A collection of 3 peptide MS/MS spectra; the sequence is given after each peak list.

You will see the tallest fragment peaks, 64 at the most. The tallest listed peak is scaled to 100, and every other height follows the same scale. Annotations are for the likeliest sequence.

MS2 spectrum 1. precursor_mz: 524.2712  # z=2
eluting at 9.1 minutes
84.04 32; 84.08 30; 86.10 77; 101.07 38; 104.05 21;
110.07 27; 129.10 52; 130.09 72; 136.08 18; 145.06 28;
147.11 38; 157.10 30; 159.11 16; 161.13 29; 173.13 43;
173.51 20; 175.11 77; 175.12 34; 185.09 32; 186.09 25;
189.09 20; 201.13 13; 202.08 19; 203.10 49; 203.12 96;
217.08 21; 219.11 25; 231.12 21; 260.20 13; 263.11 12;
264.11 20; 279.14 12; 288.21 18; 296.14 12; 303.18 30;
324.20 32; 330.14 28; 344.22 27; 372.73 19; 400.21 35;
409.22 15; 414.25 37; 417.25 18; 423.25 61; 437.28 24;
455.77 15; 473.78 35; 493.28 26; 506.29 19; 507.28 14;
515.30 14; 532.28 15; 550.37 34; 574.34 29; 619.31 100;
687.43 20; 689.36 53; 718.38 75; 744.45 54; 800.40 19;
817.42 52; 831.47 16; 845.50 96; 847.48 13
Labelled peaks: 175.12: y(1), 303.18: y(3), 574.34: y(6), 689.36: y(7), 817.42: y(8), 231.12: b(2), 800.40: y(8)-17, 400.21: y(8)-18^2, 203.12: a(2), 84.04: imm Q-17, 86.10: imm L/I, 101.07: imm Q, 104.05: imm M
Possible sequences:
#1 MVQN[Deamidated]GTIAGR (prob. 0.98)
Mods: deamidation on N4; Chemical formula: C42H74N14O15S; Precursor mass error: +9.5 ppm; Bond coverage: 5 of 9; Organism: Saccharomyces cerevisiae; Order not fixed by the main ion series: M1-V2, G5-I7, A8-G9

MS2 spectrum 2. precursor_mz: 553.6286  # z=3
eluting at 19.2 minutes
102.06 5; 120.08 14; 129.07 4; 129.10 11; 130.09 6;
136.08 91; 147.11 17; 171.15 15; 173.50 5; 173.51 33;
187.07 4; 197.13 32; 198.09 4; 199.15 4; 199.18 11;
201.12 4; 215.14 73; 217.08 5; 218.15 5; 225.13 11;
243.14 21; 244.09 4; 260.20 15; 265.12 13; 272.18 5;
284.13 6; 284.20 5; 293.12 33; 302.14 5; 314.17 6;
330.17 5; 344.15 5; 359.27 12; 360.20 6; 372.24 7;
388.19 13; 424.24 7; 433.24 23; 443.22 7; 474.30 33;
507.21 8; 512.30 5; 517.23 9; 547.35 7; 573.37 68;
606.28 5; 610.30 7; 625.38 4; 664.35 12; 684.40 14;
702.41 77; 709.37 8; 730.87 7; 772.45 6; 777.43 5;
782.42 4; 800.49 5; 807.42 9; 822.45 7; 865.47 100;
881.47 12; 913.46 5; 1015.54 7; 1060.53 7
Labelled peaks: 147.11: y(1), 218.15: y(2), 782.42: y(7), 913.46: y(8), 1060.53: y(9), 730.87: y(13)^2, 199.15: b(2), 314.17: b(3), 129.10: y(1)-18, 130.09: y(1)-17, 201.12: y(2)-17, 330.17: y(3)-17, 664.35: y(12)-18^2, 171.15: a(2), 102.06: imm E, 120.08: imm F
Possible sequences:
#1 VVDSVVFMHNAIEAK (prob. 0.90)
Mods: none; Chemical formula: C74H119N19O22S; Precursor mass error: +8.5 ppm; Bond coverage: 7 of 14; Organism: Saccharomyces cerevisiae; Order not fixed by the main ion series: S4-V6, H9-E13

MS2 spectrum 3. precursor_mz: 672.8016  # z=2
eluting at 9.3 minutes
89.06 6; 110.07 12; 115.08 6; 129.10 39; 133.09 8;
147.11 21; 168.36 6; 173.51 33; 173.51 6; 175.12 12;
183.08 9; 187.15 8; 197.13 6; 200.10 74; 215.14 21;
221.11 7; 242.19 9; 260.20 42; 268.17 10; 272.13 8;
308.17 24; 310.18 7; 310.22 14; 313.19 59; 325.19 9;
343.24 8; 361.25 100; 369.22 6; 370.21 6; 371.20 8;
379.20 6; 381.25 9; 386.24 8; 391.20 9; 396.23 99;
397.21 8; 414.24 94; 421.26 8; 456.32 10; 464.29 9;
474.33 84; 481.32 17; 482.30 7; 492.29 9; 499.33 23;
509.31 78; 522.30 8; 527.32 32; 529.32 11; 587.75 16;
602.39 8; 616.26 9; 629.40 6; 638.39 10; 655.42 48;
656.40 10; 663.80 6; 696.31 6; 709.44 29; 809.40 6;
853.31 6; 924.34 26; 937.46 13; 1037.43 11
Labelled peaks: 175.12: y(1), 853.31: y(7), 924.34: y(8), 1037.43: y(9), 587.75: y(10)^2, 616.26: y(11)^2, 308.17: b(3), 421.26: b(4), 663.80: p-18^2, 110.07: imm H
Possible sequences:
#1 IGHLAEDCDSER (prob. 0.90)
Mods: none; Chemical formula: C53H85N17O22S; Precursor mass error: +8.2 ppm; Bond coverage: 6 of 11; Organism: Saccharomyces cerevisiae; Order not fixed by the main ion series: E6-E11

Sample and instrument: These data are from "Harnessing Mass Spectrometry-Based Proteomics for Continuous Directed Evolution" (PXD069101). The sample material stems from Saccharomyces cerevisiae. Protein digestion was performed with trypsin. Ions fragmented via HCD.